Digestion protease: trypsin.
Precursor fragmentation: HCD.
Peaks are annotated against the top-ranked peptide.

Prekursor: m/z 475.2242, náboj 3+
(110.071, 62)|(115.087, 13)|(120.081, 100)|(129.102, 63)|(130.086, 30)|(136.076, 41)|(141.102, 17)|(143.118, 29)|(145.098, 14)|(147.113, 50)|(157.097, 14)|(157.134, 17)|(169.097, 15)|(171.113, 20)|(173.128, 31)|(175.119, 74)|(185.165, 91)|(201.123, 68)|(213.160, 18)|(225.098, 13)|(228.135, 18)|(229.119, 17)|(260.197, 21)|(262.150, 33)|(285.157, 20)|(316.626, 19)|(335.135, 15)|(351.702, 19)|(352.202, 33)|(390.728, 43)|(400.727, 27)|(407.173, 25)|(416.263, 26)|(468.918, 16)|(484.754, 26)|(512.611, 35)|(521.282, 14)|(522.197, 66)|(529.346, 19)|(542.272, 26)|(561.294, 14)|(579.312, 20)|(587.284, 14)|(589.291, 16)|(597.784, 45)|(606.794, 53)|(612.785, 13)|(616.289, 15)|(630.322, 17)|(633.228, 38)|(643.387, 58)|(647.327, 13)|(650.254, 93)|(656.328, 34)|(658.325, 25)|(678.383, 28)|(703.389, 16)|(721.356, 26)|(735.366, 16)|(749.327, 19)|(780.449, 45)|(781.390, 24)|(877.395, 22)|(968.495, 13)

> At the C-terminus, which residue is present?
That is arginine (R).

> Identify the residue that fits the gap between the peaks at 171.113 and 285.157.
Observed difference: 114.044. Matching residue: asparagine (N). Residue mass: 114.043.

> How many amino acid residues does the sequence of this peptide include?
A total of 13 residues.

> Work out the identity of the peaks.
y1 +R at 175.119, y3 +CE at 407.173, y4 +D at 522.197, y5 +Q at 650.254, y6 +V at 749.327, y8 +GA at 877.395, b2 +LG at 171.113, b3 +N at 285.157, y5-NH3 at 633.228, y5-H2O++ at 316.626, b6-NH3 at 587.284, b7-NH3 at 658.325, a2 at 143.118, internal VGA at 228.135, internal GNY at 335.135, imm Y at 136.076

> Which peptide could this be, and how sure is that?
1. LGNYVGAVQDCER - 99%

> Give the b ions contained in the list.
b2 and b3.

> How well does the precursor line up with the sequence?
By calculation the m/z is 475.2260, which means an error of -3.8 ppm.

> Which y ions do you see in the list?
y1, y3, y4, y5, y6 and y8.